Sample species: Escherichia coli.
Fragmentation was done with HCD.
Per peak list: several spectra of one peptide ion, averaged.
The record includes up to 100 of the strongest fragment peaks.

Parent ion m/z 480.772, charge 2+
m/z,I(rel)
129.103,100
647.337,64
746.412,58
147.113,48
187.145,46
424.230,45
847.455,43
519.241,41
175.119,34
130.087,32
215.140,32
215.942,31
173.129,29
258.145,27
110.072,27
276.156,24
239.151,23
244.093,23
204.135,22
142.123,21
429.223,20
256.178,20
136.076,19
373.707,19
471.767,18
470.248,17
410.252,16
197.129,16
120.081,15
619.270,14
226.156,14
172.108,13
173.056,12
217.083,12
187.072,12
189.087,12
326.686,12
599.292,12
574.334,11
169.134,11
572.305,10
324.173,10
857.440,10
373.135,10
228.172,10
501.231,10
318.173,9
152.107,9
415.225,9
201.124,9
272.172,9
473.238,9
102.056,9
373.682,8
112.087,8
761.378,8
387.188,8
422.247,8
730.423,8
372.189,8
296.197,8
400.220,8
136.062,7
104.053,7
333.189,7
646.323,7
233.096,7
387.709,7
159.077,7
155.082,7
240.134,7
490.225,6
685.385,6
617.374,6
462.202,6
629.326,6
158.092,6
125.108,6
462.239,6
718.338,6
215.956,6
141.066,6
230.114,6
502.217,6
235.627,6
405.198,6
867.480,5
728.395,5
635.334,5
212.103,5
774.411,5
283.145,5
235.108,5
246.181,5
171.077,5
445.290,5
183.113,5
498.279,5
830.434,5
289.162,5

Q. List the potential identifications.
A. LTVKNEEK 99%

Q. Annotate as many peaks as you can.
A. 147.11 = y1+, 276.16 = y2+, 405.20 = y3+, 519.24 = y4+, 647.34 = y5+, 324.17 = y5++, 746.41 = y6+, 373.71 = y6++, 847.46 = y7+, 424.23 = y7++, 215.14 = b2+, 685.39 = b6+, 129.10 = y1-H2O+, 130.09 = y1-NH3+, 258.15 = y2-H2O+, 387.19 = y3-H2O+, 501.23 = y4-H2O+, 502.22 = y4-NH3+, 629.33 = y5-H2O+, 728.40 = y6-H2O+, 830.43 = y7-NH3+, 415.23 = y7-H2O++, 197.13 = b2-H2O+, 296.20 = b3-H2O+, 187.15 = a2+, 471.77 = precursor-H2O++, 372.19 = int(KNE), 373.14 = int(NEE), 102.06 = imm(E)